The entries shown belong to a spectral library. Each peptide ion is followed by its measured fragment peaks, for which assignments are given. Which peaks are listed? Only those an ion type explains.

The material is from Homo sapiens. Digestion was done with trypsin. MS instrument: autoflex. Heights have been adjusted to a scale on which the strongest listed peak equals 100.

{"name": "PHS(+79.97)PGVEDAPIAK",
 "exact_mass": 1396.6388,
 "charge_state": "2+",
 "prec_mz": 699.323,
 "peaks": [[218.148, 8, "y2"], [235.118, 45, "b2"], [282.181, 3, "int. API"], [304.138, 16, "b3-H3PO4"], [331.231, 4, "y3"], [374.120, 5, "a3"], [401.194, 3, "b4-H3PO4"], [402.116, 67, "b3"], [428.285, 36, "y4"], [450.167, 5, "b8++"], [458.212, 3, "b5-H3PO4"], [485.222, 5, "b10-H3PO4++"], [485.683, 18, "b9++"], [498.220, 4, "int. PGVED"], [499.322, 53, "y5"], [533.281, 8, "y11-H3PO4++"], [534.210, 13, "b10++"], [557.276, 7, "b6-H3PO4"], [590.754, 10, "b11++"], [601.809, 19, "y12-H3PO4++"], [614.347, 9, "y6"], [626.276, 8, "b12++"], [650.335, 100, "prec-H3PO4++"], [650.798, 59, "y12++"], [655.256, 26, "b6"], [686.325, 3, "b7-H3PO4"], [690.319, 19, "prec-H2O++"], [725.377, 3, "y7-H2O"], [743.390, 23, "y7"], [784.301, 12, "b7"], [801.342, 14, "b8-H3PO4"], [842.461, 7, "y8"], [872.384, 14, "b9-H3PO4"], [881.311, 4, "b8-H2O"], [899.328, 43, "b8"], [899.479, 18, "y9"], [970.365, 37, "b9"], [996.533, 99, "y10"], [1065.555, 38, "y11-H3PO4"], [1145.522, 6, "y11-H2O"], [1153.558, 3, "b12-H3PO4"], [1163.530, 33, "y11"], [1180.500, 13, "b11"], [1251.531, 4, "b12"]]}
Posterior probability: 99%

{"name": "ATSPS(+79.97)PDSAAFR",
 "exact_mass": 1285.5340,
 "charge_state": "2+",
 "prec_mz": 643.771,
 "peaks": [[393.219, 3, "y3"], [416.698, 2, "y8-H3PO4++"], [426.193, 5, "b5-H3PO4"], [464.257, 2, "y4"], [465.224, 13, "y9-H3PO4++"], [508.738, 6, "y10-H3PO4++"], [514.214, 100, "y9++"], [551.291, 18, "y5"], [557.727, 27, "y10++"], [564.169, 2, "int. PS(+79.97)PDS"], [594.783, 17, "prec-H3PO4++"], [666.318, 12, "y6"], [745.364, 4, "y7-H2O"], [763.371, 49, "y7"], [832.387, 5, "y8-H3PO4"], [929.448, 20, "y9-H3PO4"], [930.367, 11, "y8"], [1027.418, 13, "y9"], [1114.459, 3, "y10"], [1115.462, 3, "y10 iso1"]]}
Posterior probability: 99%

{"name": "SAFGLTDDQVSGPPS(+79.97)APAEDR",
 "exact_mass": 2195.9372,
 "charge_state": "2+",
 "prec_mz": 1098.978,
 "peaks": [[231.060, 5, "int. DD"], [318.178, 5, "int. FGL"], [335.168, 6, "a4"], [363.163, 27, "b4"], [419.182, 4, "y3"], [419.224, 5, "int. FGLT"], [448.252, 14, "a5"], [458.235, 6, "b5-H2O"], [476.246, 13, "b5"], [490.229, 7, "y4"], [559.286, 8, "b6-H2O"], [577.293, 20, "b6"], [587.276, 100, "y5"], [658.309, 35, "y6"], [674.306, 17, "b7-H2O"], [692.319, 19, "b7"], [727.328, 5, "y7-H3PO4"], [789.331, 6, "b8-H2O"], [807.351, 17, "b8"], [812.378, 6, "y16-H3PO4++"], [824.381, 41, "y8-H3PO4"], [825.314, 16, "y7"], [917.406, 7, "b9-H2O"], [918.395, 11, "b9-NH3"], [921.434, 42, "y9-H3PO4"], [922.354, 18, "y8"], [935.405, 34, "b9"], [970.948, 11, "y19-H3PO4++"], [978.456, 40, "y10-H3PO4"], [1006.478, 8, "y20-H3PO4++"], [1016.470, 12, "b10-H2O"], [1019.420, 24, "y9"], [1034.477, 16, "b10"], [1035.482, 19, "b10 iso1"], [1049.982, 9, "prec-H3PO4++"], [1058.434, 4, "y10-H2O"], [1065.493, 40, "y11-H3PO4"], [1066.493, 40, "y11-H3PO4 iso1"], [1076.438, 29, "y10"], [1089.960, 10, "prec-H2O++"], [1121.513, 10, "b11"], [1122.526, 12, "b11 iso1"], [1160.518, 5, "b12-H2O"], [1163.468, 50, "y11"], [1164.554, 20, "y12-H3PO4"], [1262.531, 15, "y12"], [1373.581, 4, "y13-NH3"], [1620.653, 5, "y15"]]}
Posterior probability: 99%